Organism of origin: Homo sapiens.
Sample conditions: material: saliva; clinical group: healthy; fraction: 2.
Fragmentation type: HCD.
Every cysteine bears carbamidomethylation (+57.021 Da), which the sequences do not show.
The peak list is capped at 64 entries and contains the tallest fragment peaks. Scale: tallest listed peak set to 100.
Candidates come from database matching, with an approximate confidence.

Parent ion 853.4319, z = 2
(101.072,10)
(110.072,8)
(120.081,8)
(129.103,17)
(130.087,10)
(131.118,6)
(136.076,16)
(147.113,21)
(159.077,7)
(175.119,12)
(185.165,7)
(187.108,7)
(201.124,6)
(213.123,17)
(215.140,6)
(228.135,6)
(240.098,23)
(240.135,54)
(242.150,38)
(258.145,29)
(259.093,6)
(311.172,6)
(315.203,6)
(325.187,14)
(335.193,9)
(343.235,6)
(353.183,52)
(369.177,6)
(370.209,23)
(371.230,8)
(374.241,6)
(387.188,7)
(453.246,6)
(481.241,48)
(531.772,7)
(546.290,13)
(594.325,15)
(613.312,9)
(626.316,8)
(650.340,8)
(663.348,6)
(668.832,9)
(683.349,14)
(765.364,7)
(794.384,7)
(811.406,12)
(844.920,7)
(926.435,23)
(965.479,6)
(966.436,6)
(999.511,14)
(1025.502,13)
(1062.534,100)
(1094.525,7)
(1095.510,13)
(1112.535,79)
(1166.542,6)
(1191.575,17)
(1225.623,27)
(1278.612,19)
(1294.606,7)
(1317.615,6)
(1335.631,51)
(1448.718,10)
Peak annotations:
- 147.113: y1
- 335.193: y3
- 650.340: y6
- 765.364: y7
- 965.479: y9
- 1062.534: y10
- 531.772: y10 2+
- 1191.575: y11
- 1278.612: y12
- 1335.631: y13
- 1448.718: y14
- 159.077: b2
- 258.145: b3
- 371.230: b4
- 129.103: y1-H2O
- 130.087: y1-NH3
- 1317.615: y13-H2O
- 240.135: b3-H2O
- 626.316: b7-H2O
- 343.235: a4
- 844.920: precursor-NH3 2+
- 387.188: int(LGSE)
Candidate: ASVLGSEPSLDSEVTSK, 99%
PTMs: none | Elemental formula: C71H120N18O30 | Explained intensity: 40% | Cleavages seen: 11 of 16 | Taxon: Homo sapiens | Precursor neutral mass: 1704.849 Da